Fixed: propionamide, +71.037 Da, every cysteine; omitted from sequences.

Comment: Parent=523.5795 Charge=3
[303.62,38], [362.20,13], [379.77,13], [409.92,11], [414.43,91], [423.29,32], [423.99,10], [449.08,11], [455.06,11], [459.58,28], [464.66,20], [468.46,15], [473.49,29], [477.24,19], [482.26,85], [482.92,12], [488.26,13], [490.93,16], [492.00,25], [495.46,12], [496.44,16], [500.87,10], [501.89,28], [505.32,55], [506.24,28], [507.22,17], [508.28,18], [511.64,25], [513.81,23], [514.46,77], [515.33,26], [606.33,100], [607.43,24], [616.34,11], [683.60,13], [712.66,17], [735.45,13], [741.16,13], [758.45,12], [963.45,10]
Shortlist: {"KAADETW(diox)EPFASGK": "40%"}
Measured neutral mass: 1567.717 Da
Marked peaks: 606.33 y6+, 482.26 b8++, 303.62 y6++, 607.43 y6+ 13C, 477.24 y8++, 735.45 y7+, 683.60 b12++, 362.20 y4+, 616.34 b6+, 963.45 b8+

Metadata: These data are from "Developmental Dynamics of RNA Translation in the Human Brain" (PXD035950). Source organism: Homo sapiens. The sample: material: neurons. Proteolysis: trypsin. Fragmentation was carried out by CID, with LTQ Orbitrap Velos as the instrument. Fragment masses are of low resolution, good to about 0.5 m/z.